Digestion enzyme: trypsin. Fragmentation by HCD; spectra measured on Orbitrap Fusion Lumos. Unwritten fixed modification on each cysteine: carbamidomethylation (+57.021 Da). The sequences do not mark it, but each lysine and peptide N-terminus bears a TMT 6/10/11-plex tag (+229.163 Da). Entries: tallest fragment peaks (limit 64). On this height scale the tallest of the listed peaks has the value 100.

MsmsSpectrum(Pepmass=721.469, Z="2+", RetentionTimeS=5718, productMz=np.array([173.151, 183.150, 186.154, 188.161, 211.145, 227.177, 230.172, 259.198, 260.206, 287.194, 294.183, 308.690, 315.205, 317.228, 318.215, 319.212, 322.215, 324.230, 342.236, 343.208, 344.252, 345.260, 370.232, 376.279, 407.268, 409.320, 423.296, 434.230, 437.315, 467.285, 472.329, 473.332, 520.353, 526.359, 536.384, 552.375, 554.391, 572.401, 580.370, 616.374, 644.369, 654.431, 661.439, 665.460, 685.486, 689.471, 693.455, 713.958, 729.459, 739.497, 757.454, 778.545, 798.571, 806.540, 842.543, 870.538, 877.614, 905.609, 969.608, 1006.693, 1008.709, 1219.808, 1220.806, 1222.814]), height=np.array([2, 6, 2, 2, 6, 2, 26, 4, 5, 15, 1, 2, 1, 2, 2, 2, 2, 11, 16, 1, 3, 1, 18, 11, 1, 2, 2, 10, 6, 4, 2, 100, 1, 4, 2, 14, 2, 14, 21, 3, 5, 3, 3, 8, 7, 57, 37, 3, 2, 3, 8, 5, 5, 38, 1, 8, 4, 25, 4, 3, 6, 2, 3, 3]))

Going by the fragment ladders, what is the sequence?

Given a precursor m/z of 721.469 and a charge of 2+, the neutral mass equals 1440.923 Da.

y-ion ladder, read starting at the C-terminus, from H2O plus a proton (19.018):
y1 376.279: +357.261 = K(+229.16)
y2 473.332: +97.053 = P
y3 572.401: +99.069 = V
y4 685.486: +113.085 = L/I
y5 798.571: +113.085 = L/I
y7 1008.709: +210.138 = perhaps L/I + P (order unknown)
The whole peptide (MH+) lies 433.22 above the last y ion, matching perhaps G + M(+15.99), after taking off the terminal +229.16 (order unknown)

b ladder, starting at 1.007 for a proton, read from the N-terminus:
b1 287.194: +286.187 = G with the terminal +229.16
b2 434.230: +147.036 = M(+15.99)
b4 644.369: +210.139 = perhaps L/I + P (order unknown)
b5 757.454: +113.085 = L/I
b6 870.538: +113.084 = L/I
b7 969.608: +99.070 = V
(MH+ - H2O) less the final b ion: 454.31 = perhaps K(+229.16) + P (order unknown)

Result: GM(ox)[gap 210.139]LLVPK, incomplete where a mass is shown. I and L are not distinguished.

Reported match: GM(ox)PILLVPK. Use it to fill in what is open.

210.139 Da is PI, whose residues add up to 210.137.
The whole peptide comes to 1440.914 Da, against 1440.923 measured.

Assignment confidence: 0.99
Annotation: 230.17 tag ion | 259.20 a1+ | 287.19 b1+ | 324.23 internal PIL | 370.23 b2-CH4SO+ | 376.28 y1+ | 423.30 internal LLVP | 434.23 b2+ | 437.32 internal PILL | 467.29 b3-CH4SO+ | 473.33 y2+ | 536.38 internal PILLV | 554.39 y3-H2O+ | 572.40 y3+ | 580.37 b4-CH4SO+ | 616.37 a4+ | 644.37 b4+ | 685.49 y4+ | 689.47 p-CH4SO++ | 693.46 b5-CH4SO+ | 729.46 a5+ | 757.45 b5+ | 798.57 y5+ | 806.54 b6-CH4SO+ | 842.54 a6+ | 870.54 b6+ | 905.61 b7-CH4SO+ | 969.61 b7+ | 1008.71 y7+